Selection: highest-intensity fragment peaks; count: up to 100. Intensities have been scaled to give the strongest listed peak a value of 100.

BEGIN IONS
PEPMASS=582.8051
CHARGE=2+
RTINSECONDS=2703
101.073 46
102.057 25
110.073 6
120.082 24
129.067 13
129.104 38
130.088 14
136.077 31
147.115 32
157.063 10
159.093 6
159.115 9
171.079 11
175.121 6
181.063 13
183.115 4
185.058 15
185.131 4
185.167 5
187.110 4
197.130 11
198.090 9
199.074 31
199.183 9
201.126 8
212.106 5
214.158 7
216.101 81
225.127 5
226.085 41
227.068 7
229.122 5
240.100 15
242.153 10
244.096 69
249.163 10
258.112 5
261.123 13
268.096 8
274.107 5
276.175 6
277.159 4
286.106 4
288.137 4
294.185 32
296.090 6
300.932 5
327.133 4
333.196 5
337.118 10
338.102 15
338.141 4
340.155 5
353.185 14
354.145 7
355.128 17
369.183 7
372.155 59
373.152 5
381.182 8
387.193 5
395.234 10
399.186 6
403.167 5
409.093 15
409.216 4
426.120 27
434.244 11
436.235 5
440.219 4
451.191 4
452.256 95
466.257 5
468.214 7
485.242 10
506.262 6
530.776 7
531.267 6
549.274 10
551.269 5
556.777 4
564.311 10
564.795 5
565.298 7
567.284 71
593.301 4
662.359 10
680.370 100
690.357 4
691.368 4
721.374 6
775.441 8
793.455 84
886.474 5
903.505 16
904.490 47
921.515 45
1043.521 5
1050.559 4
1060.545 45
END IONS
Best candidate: NEQLLN(deam)GTFK, probability 0.99
Elemental formula: C51H81N13O18 | Monoisotopic mass: 1163.5823 Da | Precursor mass error: +11.5 ppm | Intensity explained: 67% | Bonds covered: 9 of 9 | Protein: ArgE/DapE family deacylase (KII88_01210, A0AB35FXL8) | Residues: 119-128 | Protein's organism: Leuconostoc gelidum | Neutral mass: 1163.596 Da
What each peak is: 147.115 (y1), 294.185 (y2), 395.234 (y3), 452.256 (y4), 567.284 (y5), 680.370 (y6), 793.455 (y7), 921.515 (y8), 1050.559 (y9), 244.096 (b2), 372.155 (b3), 485.242 (b4), 129.104 (y1-H2O), 130.088 (y1-NH3), 276.175 (y2-H2O), 277.159 (y2-NH3), 434.244 (y4-H2O), 549.274 (y5-H2O), 662.359 (y6-H2O), 775.441 (y7-H2O), 903.505 (y8-H2O), 904.490 (y8-NH3), 226.085 (b2-H2O), 227.068 (b2-NH3), 354.145 (b3-H2O), 355.128 (b3-NH3), 468.214 (b4-NH3), 216.101 (a2), 201.126 (int. LN(deam)-CO), 214.158 (int. QL-CO), 229.122 (int. LN(deam)), 240.100 (int. EQ-H2O), 242.153 (int. QL), 258.112 (int. EQ), 274.107 (int. N(deam)GT), 387.193 (int. LN(deam)GT), 101.073 (immonium Q), 102.057 (immonium E), 120.082 (immonium F)

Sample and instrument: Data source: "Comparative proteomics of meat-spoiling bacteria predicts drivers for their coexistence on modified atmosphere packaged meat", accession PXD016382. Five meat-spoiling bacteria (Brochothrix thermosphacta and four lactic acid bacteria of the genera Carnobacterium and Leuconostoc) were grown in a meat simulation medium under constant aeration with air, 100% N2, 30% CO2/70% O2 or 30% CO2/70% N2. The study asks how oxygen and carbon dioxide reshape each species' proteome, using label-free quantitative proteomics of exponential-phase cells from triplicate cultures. Sample details: material: bacterial cells; medium: meat simulation medium; time: exponential growth phase. Proteins were proteolysed with trypsin. The instrument in this experiment was Q Exactive HF-X; ions were fragmented by HCD.